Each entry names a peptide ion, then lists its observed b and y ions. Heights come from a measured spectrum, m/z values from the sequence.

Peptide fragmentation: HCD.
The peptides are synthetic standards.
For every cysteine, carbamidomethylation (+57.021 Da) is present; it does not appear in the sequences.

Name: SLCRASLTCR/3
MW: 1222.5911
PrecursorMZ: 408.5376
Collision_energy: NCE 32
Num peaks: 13
175.119 12 y1
201.123 5 b2
335.150 5 y2
432.229 5 y7 2+
436.197 18 y3
512.245 100 y8 2+
517.255 2 b4
549.281 6 y4
568.787 14 y9 2+
588.292 5 b5
636.313 4 y5
675.324 4 b6
707.350 9 y6

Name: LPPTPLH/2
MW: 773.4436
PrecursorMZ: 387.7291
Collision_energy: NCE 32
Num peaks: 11
156.077 90 y1
211.144 21 b2
269.161 9 y2
282.661 23 y5 2+
331.187 71 y6 2+
366.214 100 y3
409.245 16 b4
467.261 16 y4
506.297 14 b5
564.314 53 y5
661.367 15 y6

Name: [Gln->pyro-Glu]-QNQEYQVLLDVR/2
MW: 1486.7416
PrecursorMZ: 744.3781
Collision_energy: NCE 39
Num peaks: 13
175.119 37 y1
226.082 22 b2
274.187 100 y2
354.141 44 b3
389.214 15 y3
483.183 29 b4
502.298 12 y4
615.382 25 y5
646.247 4 b5
714.451 19 y6
842.509 20 y7
1005.573 17 y8
1134.615 3 y9

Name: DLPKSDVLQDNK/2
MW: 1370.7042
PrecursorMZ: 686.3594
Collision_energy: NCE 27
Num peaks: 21
147.113 2 y1
229.118 4 b2
261.156 14 y2
376.183 5 y3
504.241 3 y4
523.777 5 y9 2+
541.298 2 b5
572.304 100 y10 2+
617.325 5 y5
628.846 12 y11 2+
656.325 2 b6
716.394 4 y6
755.393 2 b7
831.421 4 y7
868.477 2 b8
918.453 20 y8
996.536 2 b9
1046.548 5 y9
1111.563 5 b10
1143.600 12 y10
1225.606 1 b11